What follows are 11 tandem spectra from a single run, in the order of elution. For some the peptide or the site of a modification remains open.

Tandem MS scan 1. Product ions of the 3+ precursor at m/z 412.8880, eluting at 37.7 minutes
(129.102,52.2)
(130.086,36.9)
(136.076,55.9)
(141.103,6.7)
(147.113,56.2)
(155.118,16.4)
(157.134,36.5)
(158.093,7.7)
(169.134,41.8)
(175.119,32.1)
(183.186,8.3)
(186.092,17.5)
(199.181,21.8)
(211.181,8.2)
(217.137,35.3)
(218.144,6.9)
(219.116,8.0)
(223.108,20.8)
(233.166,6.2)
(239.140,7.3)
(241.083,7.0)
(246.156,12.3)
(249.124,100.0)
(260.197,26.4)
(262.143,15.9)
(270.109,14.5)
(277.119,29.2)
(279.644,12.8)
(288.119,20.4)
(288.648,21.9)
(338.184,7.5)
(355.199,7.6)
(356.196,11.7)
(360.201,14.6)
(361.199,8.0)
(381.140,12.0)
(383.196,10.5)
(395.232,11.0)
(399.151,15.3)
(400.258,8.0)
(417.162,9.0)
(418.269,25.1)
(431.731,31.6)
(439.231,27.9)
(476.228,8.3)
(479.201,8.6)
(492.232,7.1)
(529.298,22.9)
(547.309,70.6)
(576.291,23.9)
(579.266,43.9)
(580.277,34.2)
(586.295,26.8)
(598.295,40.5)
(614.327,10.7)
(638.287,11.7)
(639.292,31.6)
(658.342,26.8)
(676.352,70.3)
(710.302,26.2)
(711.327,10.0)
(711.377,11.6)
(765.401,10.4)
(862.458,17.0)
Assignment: unassigned

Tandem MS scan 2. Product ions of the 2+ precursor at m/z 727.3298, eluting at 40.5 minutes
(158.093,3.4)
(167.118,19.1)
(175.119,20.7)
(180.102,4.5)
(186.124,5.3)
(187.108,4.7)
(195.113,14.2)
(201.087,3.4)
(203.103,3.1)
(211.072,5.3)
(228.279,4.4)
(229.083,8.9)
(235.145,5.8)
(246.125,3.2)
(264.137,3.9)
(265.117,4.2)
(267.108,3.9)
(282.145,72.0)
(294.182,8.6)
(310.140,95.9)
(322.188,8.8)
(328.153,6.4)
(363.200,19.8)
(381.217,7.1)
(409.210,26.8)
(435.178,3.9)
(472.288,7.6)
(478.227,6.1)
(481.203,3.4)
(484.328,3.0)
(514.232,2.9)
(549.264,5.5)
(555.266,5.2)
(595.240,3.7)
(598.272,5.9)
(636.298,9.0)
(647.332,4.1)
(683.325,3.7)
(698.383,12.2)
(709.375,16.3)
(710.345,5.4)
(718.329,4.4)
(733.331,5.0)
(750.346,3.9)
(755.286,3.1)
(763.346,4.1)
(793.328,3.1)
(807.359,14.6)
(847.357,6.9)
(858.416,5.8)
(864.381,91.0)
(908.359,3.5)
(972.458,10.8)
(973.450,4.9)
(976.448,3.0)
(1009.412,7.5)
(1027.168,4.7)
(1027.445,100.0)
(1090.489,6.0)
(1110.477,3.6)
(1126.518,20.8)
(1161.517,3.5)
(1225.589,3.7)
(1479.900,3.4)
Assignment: DVEHNC(cam)PEPSIR with an M+1 precursor, probability 90%
Elemental formula: C59H93N19O22S | Cleavages seen: 6 of 11
Assignments:
175.119,y1+
472.288,y4+
698.383,y6+
858.416,y7+
972.458,y8+
555.266,y9++
481.203,b4+
755.286,b6+
158.093,y1-NH3+
187.108,a2+

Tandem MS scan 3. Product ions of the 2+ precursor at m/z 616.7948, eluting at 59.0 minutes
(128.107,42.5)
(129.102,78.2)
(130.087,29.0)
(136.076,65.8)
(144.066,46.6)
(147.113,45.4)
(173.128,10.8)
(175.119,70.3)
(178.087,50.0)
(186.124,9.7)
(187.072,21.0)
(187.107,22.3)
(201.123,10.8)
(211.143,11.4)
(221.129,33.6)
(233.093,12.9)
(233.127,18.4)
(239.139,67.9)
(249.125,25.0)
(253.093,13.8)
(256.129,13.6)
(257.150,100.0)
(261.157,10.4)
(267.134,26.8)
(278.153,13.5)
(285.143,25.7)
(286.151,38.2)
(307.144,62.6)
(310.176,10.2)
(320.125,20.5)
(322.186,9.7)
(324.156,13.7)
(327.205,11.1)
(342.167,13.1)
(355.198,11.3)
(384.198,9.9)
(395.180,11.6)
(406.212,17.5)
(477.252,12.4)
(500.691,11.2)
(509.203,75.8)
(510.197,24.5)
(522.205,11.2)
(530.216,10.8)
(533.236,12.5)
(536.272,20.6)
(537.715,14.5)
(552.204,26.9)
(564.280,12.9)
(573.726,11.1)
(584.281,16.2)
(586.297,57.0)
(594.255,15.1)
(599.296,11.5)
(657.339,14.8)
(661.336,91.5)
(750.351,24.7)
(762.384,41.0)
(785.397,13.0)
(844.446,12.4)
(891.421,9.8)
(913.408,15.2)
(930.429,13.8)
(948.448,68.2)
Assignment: (ac)-ELGETPSAVC(cam)K, probability 50%
Assignments:
147.113,y1+
307.144,y2+
406.212,y3+
477.252,y4+
564.280,y5+
661.336,y6+
762.384,y7+
891.421,y8+
948.448,y9+
285.143,b2+
342.167,b3+
129.102,y1-H2O+
130.087,y1-NH3+
930.429,y9-H2O+
267.134,b2-H2O+
324.156,b3-H2O+
144.066,a1+
257.150,a2+
256.129,int. PSA
355.198,int. PSAV

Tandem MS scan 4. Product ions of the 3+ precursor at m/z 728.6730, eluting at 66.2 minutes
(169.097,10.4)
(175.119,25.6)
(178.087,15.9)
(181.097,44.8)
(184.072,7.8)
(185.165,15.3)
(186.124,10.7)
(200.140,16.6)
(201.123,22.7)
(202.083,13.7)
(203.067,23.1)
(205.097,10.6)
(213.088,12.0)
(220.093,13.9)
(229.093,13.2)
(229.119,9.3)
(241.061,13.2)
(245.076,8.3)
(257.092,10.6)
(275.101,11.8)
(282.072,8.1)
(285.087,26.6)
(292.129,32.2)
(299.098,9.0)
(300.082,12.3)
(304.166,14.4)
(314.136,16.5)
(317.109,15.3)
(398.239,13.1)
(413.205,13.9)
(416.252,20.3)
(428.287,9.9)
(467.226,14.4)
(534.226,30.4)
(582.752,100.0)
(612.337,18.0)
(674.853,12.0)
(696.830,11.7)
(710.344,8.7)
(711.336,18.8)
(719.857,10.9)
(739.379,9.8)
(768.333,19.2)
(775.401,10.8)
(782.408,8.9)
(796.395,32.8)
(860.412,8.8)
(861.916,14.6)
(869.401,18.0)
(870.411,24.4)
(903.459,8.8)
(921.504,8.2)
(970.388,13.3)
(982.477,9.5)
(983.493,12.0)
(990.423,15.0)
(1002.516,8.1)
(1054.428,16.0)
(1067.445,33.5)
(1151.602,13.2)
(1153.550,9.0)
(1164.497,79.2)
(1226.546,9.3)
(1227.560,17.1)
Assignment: KAPDTVYQK(cam)LM(ox)ENMQNNS, probability 75%
Assignments:
220.093,y2+
200.140,b2+
612.337,b6+
775.401,b7+
903.459,b8+
674.853,b11++
739.379,b12++
796.395,b13++
861.916,b14++
202.083,y2-H2O+
203.067,y2-NH3+
317.109,y3-NH3+

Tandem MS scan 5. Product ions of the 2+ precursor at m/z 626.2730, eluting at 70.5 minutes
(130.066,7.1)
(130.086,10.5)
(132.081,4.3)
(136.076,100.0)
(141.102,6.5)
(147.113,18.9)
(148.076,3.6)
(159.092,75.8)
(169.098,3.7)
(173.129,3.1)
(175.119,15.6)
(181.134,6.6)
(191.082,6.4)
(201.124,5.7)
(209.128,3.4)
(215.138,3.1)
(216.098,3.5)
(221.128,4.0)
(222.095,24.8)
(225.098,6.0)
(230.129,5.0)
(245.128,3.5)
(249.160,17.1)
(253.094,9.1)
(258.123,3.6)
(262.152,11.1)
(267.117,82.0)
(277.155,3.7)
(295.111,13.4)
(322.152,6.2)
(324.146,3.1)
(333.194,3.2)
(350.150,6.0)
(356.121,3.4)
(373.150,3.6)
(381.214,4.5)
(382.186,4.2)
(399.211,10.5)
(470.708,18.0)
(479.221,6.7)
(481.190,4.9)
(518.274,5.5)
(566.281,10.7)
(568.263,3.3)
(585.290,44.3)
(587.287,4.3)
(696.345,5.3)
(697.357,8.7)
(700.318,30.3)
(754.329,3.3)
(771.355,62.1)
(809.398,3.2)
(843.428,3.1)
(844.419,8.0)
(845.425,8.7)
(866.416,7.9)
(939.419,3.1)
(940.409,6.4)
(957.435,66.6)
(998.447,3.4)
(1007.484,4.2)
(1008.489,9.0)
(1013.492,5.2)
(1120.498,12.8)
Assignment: MYWADWHSR, probability 99%
Elemental formula: C58H74N16O14S | Precursor mass error: +1.9 ppm | Cleavages seen: 8 of 8
Assignments:
175.119,y1+
262.152,y2+
399.211,y3+
585.290,y4+
700.318,y5+
771.355,y6+
957.435,y7+
479.221,y7++
1120.498,y8+
295.111,b2+
481.190,b3+
245.128,y2-NH3+
382.186,y3-NH3+
568.263,y4-NH3+
754.329,y6-NH3+
939.419,y7-H2O+
940.409,y7-NH3+
470.708,y7-NH3++
267.117,a2+
225.098,int. HS
230.129,int. WA-CO
258.123,int. WA
324.146,int. WH
350.150,int. YW
373.150,int. WAD
136.076,immonium Y
159.092,immonium W

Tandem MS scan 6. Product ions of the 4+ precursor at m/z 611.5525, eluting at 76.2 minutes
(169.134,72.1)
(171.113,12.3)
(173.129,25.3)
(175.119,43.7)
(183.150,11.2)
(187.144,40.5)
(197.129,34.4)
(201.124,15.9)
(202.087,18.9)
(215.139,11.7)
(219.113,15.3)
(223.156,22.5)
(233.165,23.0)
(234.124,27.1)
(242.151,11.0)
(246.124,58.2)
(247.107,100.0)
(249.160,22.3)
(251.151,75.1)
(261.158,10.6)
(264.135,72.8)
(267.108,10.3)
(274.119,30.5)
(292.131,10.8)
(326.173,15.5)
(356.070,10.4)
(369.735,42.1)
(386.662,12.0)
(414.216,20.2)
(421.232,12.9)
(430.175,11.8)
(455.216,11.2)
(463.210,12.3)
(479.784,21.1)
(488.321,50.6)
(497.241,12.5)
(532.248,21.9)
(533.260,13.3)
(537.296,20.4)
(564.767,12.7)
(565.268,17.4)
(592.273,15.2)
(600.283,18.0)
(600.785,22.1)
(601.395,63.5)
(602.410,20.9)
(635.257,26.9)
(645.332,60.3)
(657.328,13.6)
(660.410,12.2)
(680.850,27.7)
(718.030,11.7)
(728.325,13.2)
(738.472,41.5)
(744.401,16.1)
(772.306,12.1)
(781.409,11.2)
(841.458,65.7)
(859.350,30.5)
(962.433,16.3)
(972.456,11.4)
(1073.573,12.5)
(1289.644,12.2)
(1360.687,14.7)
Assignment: QYPVEEHTVATDDGYHLTVLR, probability 90%
Elemental formula: C108H163N29O36 | Precursor mass error: -0.3 ppm | Cleavages seen: 9 of 20 | Termini: one end was not made by the enzyme
Assignments:
175.119,y1+
488.321,y4+
601.395,y5+
738.472,y6+
369.735,y6++
479.784,y8++
1073.573,y9+
537.296,y9++
1289.644,y11+
645.332,y11++
1360.687,y12+
680.850,y12++
718.030,y19+++
292.131,b2+
274.119,b2-H2O+
728.325,b6-H2O+
533.260,b9-H2O++
264.135,a2+
326.173,int. PVE
414.216,int. YHL
455.216,int. PVEE
592.273,int. PVEEH

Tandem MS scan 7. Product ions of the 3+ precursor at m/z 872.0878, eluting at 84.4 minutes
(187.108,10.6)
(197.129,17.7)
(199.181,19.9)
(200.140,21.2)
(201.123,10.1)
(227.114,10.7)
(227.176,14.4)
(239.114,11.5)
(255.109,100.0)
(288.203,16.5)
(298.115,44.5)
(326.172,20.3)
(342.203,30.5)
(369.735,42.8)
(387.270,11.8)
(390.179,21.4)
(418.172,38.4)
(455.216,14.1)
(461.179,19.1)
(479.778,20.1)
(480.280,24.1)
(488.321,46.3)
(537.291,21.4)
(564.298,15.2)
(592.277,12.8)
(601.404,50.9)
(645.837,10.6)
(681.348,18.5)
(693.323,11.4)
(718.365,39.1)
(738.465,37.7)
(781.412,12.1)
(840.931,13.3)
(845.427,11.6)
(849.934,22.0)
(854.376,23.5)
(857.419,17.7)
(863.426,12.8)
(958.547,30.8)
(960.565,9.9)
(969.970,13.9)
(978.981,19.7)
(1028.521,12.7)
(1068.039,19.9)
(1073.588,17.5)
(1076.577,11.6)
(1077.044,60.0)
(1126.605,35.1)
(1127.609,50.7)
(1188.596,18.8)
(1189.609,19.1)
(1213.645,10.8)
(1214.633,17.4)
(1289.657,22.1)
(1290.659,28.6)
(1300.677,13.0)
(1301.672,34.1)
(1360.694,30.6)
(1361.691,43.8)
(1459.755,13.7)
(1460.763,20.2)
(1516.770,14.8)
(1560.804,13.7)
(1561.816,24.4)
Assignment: DMVDLVEYSVVDDTKTQC(cam)KVVAP with an M+3 precursor, probability 60%
Assignments:
187.108,y2+
1361.691,y12+
681.348,y12++
1460.763,y13+
461.179,b4+
969.970,b17++

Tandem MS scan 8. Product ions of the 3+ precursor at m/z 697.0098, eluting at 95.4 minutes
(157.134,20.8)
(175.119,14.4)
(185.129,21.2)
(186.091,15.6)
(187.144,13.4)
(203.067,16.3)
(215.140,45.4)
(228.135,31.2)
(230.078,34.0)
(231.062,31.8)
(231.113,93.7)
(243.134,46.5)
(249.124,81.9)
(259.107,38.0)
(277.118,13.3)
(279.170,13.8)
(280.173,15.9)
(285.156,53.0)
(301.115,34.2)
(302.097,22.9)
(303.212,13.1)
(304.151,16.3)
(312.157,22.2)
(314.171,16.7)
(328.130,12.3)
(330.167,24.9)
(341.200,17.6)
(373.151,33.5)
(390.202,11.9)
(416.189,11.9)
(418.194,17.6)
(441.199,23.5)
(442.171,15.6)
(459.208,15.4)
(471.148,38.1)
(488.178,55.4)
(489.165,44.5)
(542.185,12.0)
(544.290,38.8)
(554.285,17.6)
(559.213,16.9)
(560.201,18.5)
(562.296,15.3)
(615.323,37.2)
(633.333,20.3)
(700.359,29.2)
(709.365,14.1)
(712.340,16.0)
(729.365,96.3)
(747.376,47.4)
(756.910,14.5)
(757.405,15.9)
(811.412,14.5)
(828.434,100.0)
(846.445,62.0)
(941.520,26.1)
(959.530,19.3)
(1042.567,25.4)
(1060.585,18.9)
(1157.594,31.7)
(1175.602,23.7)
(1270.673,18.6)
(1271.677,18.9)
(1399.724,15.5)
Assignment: unknown

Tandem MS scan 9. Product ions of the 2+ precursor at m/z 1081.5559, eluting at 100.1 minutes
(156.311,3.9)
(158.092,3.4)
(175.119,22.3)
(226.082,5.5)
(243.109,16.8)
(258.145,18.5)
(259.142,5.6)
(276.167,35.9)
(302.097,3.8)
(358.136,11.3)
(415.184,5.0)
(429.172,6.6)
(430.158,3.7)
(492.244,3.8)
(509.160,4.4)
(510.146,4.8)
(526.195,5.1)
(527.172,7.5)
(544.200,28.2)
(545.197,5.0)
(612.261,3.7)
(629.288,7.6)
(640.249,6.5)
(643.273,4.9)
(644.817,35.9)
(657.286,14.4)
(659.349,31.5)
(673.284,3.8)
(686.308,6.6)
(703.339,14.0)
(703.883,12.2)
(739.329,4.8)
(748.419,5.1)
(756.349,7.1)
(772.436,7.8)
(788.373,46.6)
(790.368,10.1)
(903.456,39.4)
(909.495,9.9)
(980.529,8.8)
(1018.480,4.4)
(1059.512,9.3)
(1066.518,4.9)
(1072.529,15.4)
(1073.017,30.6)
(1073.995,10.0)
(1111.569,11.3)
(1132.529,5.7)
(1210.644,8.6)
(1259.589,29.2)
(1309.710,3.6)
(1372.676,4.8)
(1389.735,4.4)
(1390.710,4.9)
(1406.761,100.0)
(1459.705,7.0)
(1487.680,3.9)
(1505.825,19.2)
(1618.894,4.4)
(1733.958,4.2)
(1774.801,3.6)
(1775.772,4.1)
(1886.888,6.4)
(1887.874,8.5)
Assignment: NQDADIVPVVMAHLPAGTSAR, probability 99%
Elemental formula: C92H152N28O30S | Precursor mass error: +1.0 ppm | Cleavages seen: 14 of 20 | Termini: one end was not made by the enzyme
Assignments:
175.119,y1+
659.349,y7+
772.436,y8+
909.495,y9+
980.529,y10+
1111.569,y11+
1210.644,y12+
1309.710,y13+
1406.761,y14+
703.883,y14++
1505.825,y15+
243.109,b2+
358.136,b3+
429.172,b4+
544.200,b5+
657.286,b6+
756.349,b7+
158.092,y1-NH3+
1389.735,y14-NH3+
226.082,b2-NH3+
526.195,b5-H2O+
527.172,b5-NH3+
739.329,b7-NH3+
1372.676,b13-H2O+
629.288,a6+
302.097,int. DAD
415.184,int. DADI
430.158,int. QDAD

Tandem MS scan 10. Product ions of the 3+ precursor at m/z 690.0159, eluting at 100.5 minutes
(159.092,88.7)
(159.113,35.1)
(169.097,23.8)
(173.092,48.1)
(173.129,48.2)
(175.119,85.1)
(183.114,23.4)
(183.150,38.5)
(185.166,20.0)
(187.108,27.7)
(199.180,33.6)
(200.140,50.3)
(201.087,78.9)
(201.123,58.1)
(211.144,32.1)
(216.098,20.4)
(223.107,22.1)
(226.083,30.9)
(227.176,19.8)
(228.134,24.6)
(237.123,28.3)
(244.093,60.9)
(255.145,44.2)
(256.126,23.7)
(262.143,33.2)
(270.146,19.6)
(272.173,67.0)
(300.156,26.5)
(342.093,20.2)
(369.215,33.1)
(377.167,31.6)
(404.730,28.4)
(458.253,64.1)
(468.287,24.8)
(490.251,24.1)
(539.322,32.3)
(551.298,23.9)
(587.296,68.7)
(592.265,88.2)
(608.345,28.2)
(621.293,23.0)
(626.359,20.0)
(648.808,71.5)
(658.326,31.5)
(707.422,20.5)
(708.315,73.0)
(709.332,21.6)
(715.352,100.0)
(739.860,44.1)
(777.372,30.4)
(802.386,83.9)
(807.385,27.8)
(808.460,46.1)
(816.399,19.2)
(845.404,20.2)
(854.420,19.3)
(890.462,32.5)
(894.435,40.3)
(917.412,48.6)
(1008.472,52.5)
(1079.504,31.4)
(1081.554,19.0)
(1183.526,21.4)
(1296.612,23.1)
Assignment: PASLVASVTYANSVSMLDDK, probability 99%
Elemental formula: C89H146N22O32S | Precursor mass error: +3.1 ppm | Cleavages seen: 15 of 19
Assignments:
262.143,y2+
377.167,y3+
490.251,y4+
621.293,y5+
708.315,y6+
807.385,y7+
894.435,y8+
1008.472,y9+
1079.504,y10+
169.097,b2+
256.126,b3+
369.215,b4+
468.287,b5+
539.322,b6+
626.359,b7+
608.345,b7-H2O+
707.422,b8-H2O+
808.460,b9-H2O+
228.134,a3+

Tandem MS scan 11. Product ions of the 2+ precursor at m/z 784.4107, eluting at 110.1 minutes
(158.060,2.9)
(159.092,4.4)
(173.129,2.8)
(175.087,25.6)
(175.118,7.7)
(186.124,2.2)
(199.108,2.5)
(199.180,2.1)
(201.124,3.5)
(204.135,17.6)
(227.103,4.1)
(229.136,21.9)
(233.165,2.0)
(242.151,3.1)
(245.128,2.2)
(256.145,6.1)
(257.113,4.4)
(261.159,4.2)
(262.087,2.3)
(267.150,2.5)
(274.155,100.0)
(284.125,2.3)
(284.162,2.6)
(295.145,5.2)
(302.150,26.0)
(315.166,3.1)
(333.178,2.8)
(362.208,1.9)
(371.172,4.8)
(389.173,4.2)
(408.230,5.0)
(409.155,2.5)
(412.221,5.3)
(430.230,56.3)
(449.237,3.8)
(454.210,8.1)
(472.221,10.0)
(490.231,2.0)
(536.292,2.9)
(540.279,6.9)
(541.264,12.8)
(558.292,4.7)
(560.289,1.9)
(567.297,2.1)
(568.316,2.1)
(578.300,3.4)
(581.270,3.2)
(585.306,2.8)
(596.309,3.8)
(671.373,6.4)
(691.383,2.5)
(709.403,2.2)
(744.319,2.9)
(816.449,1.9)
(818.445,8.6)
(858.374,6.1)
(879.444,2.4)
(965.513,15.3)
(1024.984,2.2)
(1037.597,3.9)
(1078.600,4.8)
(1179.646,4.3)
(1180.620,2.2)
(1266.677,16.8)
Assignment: W(ox)VSTIFFLQPEGK, probability 70%
Assignments:
204.135,y2+
333.178,y3+
430.230,y4+
558.292,y5+
671.373,y6+
818.445,y7+
965.513,y8+
1078.600,y9+
1179.646,y10+
1266.677,y11+
302.150,b2+
490.231,b4+
186.124,y2-H2O+
315.166,y3-H2O+
412.221,y4-H2O+
540.279,y5-H2O+
541.264,y5-NH3+
371.172,b3-H2O+
472.221,b4-H2O+
585.306,b5-H2O+
879.444,b7-H2O+
175.087,a1+
274.155,a2+
199.108,int. PE-CO
227.103,int. PE
233.165,int. IF-CO
242.151,int. LQ
261.159,int. IF
267.150,int. FF-CO
284.125,int. PEG
295.145,int. FF
362.208,int. TIF
408.230,int. IFF
449.237,int. STIF
536.292,int. FFLQ
159.092,immonium W

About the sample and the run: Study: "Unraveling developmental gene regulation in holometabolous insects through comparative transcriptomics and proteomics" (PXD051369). The sample derives from Bombyx mori. Experimental condition: material: whole animal; time: egg, freshly laid (white); stage: egg. Proteolytic enzyme: trypsin. Instrument and fragmentation method: Orbitrap Exploris 480, HCD.